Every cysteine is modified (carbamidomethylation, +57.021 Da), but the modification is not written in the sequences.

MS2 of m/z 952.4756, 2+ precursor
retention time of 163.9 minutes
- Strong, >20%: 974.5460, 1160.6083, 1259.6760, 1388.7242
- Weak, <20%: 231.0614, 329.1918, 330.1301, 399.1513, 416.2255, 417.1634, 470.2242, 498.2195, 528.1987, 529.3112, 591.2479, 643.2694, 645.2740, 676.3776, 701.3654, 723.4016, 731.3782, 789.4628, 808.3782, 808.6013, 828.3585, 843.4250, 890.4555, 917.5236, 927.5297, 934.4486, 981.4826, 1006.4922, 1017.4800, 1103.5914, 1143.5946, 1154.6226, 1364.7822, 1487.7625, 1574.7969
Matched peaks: 1160.6083 [y11], 1388.7242 [y13], 1259.6760 [y12], 974.5460 [y9], 1103.5914 [y10], 399.1513 [b4-H2O], 676.3776 [y6], 789.4628 [y7], 416.2255 [y4], 498.2195 [b5-H2O], 1143.5946 [y11-NH3], 917.5236 [y8], 529.3112 [y5], 330.1301 [b3], 645.2740 [b6], 417.1634 [b4], 329.1918 [y3], 231.0614 [b2]
Candidate: DDVSVEVGEGQLFISGPR
Confidence: 0.99
Formula: C82H130N22O30 | Monoisotopic mass: 1902.9323 Da | Explained intensity: 82% | Backbone bonds with an ion: 14 of 17 | Observed mass: 1902.937 Da | Order taken from the database: G16-R18

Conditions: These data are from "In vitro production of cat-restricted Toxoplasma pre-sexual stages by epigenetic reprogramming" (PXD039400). The study's record names Homo sapiens and Toxoplasma gondii RH. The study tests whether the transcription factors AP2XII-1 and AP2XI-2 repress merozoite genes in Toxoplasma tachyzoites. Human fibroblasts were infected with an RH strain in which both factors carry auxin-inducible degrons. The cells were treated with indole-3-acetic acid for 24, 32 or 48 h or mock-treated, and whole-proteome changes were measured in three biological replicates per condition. Experimental condition: strain: RH AP2XII-1 mAID / AP2XI-2 mAID; material: infected human foreskin fibroblast cells; genotype: AP2XII-1 and AP2XI-2 conditional double knockdown (auxin-inducible degron); treatment: indole-3-acetic acid (AP2 depletion); time: 48 h; medium: DMEM with 10% fetal bovine serum. Cleavage enzyme: trypsin. Measurements were performed with Q Exactive HF as the instrument.